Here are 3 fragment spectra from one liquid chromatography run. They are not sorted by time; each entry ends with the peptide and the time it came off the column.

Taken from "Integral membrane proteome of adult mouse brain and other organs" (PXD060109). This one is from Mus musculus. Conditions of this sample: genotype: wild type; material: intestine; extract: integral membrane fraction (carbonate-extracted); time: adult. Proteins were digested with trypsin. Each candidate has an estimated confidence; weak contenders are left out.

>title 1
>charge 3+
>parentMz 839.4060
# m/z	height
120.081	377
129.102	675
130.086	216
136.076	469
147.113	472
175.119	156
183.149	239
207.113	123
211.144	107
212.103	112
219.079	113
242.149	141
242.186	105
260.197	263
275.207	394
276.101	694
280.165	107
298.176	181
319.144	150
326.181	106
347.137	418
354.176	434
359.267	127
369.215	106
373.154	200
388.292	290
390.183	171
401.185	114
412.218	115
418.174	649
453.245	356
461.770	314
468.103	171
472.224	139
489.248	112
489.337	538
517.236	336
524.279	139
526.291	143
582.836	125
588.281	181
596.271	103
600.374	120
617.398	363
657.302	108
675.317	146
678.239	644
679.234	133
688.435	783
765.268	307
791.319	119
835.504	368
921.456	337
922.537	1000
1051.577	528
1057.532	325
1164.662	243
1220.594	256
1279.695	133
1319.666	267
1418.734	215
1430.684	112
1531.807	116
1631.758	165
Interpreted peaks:
ion	m/z
y1 +K	147.113
y2 +K	275.207
y3 +L	388.292
y4 +T	489.337
y5 +Q	617.398
y6 +A	688.435
y7 +F	835.504
y8 +S	922.537
y8++	461.770
y9 +E	1051.577
y9++	526.291
y10 +L	1164.662
y10++	582.836
y11 +D	1279.695
y12 +C[+47.9847]	1430.684
y14 +SN	1631.758
y16++ +PI	921.456
b3 +AGM[+15.9949]	276.101
b4 +A	347.137
b5 +A	418.174
b7 +VA	588.281
b8 +S	675.317
y1-H2O	129.102
y1-NH3	130.086
y5-NH3	600.374
b3-CH4SO	212.103
b5-CH4SO	354.176
b6-CH4SO	453.245
b7-CH4SO	524.279
b8-H2O	657.302
a4	319.144
a5	390.183
internal PI-CO	183.149
internal PI	211.144
internal M[+15.9949]A	219.079
internal AAV	242.149
internal LK	242.186
internal SPI-H2O	280.165
internal SPI	298.176
internal ASPI	369.215
internal PISN	412.218
internal SNC[+47.9847]D	468.103
internal PISNC[+47.9847]D	678.239
imm. F	120.081
Candidate: AGM[+15.9949]AAVASPISNC[+47.9847]DLESFAQTLKK
Confidence in the match: 0.90
Alternatives: n/a
RT (min): 122.8

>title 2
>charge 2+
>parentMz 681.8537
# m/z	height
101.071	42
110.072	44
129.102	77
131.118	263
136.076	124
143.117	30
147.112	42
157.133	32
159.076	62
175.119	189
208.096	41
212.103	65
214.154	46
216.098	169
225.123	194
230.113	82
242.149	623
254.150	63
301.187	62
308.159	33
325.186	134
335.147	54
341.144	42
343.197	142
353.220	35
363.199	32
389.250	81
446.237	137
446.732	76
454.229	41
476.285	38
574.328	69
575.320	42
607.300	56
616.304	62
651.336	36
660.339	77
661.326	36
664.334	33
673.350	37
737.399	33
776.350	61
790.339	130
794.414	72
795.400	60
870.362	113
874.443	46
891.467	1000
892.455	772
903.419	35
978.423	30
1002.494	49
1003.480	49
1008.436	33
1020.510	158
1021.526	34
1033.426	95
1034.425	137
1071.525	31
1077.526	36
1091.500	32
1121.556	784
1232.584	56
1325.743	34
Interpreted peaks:
ion	m/z
y1 +R	175.119
y3 +TL	389.250
y5 +AN	574.328
y6 +Y	737.399
y7 +G	794.414
y8 +P	891.467
y8++	446.237
y9 +Q[+0.9840]	1020.510
y10 +T	1121.556
b2 +IQ	242.149
b3 +T	343.197
y8-NH3	874.443
y9-H2O	1002.494
y9-NH3	1003.480
y11-NH3	1232.584
y11-H2O++	616.304
b2-NH3	225.123
b3-H2O	325.186
b4-H2O	454.229
a2	214.154
internal QT-H2O	212.103
internal NT	216.098
internal QT	230.113
imm. Q	101.071
imm. Y	136.076
Candidate: IQTQ[+0.9840]PGYANTLR
Confidence in the match: 0.95
Alternatives: n/a
RT (min): 60.8

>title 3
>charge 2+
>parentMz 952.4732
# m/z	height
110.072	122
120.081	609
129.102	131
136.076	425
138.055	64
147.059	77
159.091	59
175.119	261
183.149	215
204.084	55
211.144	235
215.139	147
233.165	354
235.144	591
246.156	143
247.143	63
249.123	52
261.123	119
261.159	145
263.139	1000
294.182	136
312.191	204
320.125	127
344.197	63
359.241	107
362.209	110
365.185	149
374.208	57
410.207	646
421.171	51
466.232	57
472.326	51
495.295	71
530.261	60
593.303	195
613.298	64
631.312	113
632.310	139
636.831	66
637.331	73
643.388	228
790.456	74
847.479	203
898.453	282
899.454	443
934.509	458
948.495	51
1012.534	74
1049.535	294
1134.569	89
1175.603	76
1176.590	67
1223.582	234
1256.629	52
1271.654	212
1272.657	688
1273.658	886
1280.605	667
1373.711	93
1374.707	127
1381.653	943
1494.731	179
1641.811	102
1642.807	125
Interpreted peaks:
ion	m/z
y1 +R	175.119
y2 +A	246.156
y3 +L	359.241
y4 +L	472.326
y6 +GN	643.388
y7 +F	790.456
y8 +G	847.479
y9 +S	934.509
y10 +D	1049.535
y11 +C[+71.0371]	1223.582
y12 +G	1280.605
y13 +T	1381.653
y14 +I	1494.731
y15 +F	1641.811
b2 +YV	263.139
b3 +F	410.207
a2	235.144
internal IT	215.139
internal FI-CO	233.165
internal VF	247.143
internal FI	261.159
internal FIT-H2O	344.197
internal FIT	362.209
imm. F	120.081
imm. Y	136.076
y15 13C	1642.807
Candidate: YVFITGC[+71.0371]DSGFGNLLAR
Confidence in the match: 0.90
Alternatives: n/a
RT (min): 129.9